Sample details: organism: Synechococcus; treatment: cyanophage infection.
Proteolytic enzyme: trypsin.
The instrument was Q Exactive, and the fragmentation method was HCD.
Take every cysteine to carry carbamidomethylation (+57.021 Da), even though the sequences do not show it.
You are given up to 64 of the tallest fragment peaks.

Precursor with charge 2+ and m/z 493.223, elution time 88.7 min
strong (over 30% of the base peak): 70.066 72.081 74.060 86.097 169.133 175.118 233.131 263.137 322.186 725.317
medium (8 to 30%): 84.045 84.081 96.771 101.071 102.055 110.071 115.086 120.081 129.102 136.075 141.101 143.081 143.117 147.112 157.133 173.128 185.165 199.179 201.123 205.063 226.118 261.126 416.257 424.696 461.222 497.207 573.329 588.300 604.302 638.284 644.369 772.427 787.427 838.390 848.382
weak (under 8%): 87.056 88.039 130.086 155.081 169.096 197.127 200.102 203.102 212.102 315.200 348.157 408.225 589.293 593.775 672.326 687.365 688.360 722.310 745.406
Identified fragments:
175.12  y1
322.19  y2
638.28  y5
725.32  y6
261.13  b2
348.16  b3
197.13  b2-CH4SO
233.13  a2
461.22  p-CH4SO 2+
86.10  imm(L/I)
87.06  imm(N)
88.04  imm(D)
120.08  imm(F)
Best match: M(+15.99)ISSNDFR
Certainty: 99%
Formula: C40H64N12O15S
Calculated mass: 984.4335 Da
Share of listed intensity explained: 41%
Bonds covered: 4 of 7
Measured neutral mass: 984.431 Da